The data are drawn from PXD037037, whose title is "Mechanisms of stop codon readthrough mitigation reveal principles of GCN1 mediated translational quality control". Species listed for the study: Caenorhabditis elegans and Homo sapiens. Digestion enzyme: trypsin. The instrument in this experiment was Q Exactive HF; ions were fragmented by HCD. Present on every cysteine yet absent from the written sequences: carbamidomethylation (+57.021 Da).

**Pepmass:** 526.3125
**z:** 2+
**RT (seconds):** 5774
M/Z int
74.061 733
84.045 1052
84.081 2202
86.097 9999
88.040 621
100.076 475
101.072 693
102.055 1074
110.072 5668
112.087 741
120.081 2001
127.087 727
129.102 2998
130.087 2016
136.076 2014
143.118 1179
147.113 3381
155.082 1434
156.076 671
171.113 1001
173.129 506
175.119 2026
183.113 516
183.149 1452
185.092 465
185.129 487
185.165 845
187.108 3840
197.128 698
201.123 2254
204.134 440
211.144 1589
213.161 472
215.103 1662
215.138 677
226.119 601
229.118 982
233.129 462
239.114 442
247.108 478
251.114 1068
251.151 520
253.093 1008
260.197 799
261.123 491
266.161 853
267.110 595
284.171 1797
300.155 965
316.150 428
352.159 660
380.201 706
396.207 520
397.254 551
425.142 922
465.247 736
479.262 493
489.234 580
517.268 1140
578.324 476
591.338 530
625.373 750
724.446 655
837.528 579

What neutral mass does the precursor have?
1050.610 Da, from (m/z − 1.00728) × 2.

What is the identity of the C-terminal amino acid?
Residue: lysine (K).

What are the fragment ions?
86.10 -> Imm-L/I, 110.07 -> Imm-H, 187.11 -> a2, 147.11 -> y1, 129.10 -> y1-H2O, 84.08 -> Imm-K-NH3, 130.09 -> y1-NH3, 215.10 -> b2, 260.20 -> y2, 625.37 -> y5, 465.25 -> int IVHD, 724.45 -> y6, 88.04 -> a1, 837.53 -> y7, 479.26 -> int HDLL

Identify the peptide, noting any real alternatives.
DVIVHDLLK
Confidence: 98%
Other contenders: n/a

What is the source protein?
TransThyretin-Related family domain (CELE_F36A4.4, Q20093, Caenorhabditis elegans), residues 45 to 53.

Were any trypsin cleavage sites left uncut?
No missed cleavages.